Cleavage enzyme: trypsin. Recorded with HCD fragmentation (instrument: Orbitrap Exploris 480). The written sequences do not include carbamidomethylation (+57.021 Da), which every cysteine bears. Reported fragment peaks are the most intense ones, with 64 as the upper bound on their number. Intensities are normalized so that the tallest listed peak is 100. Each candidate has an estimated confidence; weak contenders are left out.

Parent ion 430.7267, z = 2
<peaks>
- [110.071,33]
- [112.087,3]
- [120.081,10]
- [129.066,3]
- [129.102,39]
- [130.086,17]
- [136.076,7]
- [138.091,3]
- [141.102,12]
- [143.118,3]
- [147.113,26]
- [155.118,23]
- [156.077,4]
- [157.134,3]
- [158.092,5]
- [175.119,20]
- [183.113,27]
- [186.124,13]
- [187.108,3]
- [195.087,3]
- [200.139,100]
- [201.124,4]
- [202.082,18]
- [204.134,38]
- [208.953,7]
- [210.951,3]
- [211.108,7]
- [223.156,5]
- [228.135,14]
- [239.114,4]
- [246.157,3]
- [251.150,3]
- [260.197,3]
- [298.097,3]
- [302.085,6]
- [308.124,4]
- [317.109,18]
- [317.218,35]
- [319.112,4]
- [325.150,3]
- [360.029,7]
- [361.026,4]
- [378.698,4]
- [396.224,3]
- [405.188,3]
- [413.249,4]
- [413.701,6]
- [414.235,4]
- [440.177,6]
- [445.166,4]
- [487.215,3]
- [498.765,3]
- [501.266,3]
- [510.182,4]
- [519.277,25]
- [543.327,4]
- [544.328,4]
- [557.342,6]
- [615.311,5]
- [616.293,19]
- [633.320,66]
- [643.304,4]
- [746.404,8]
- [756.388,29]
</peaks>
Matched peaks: 147.113 = y1+, 204.134 = y2+, 317.218 = y3+, 519.277 = y5+, 633.320 = y6+, 746.404 = y7+, 228.135 = b2+, 129.102 = y1-H2O+, 130.086 = y1-NH3+, 186.124 = y2-H2O+, 187.108 = y2-NH3+, 414.235 = y4-H2O+, 501.266 = y5-H2O+, 615.311 = y6-H2O+, 616.293 = y6-NH3+, 211.108 = b2-NH3+, 325.150 = b3-NH3+, 200.139 = a2+, 202.082 = internal-NS, 317.109 = internal-NSD
Peptide matches:
#1 NLNSDLGK [99%]
Matched intensity: 60% | Backbone bonds with an ion: 6 of 7 | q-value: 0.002 | Observed mass: 859.439 Da | Order not fixed by the main ion series: S4-D5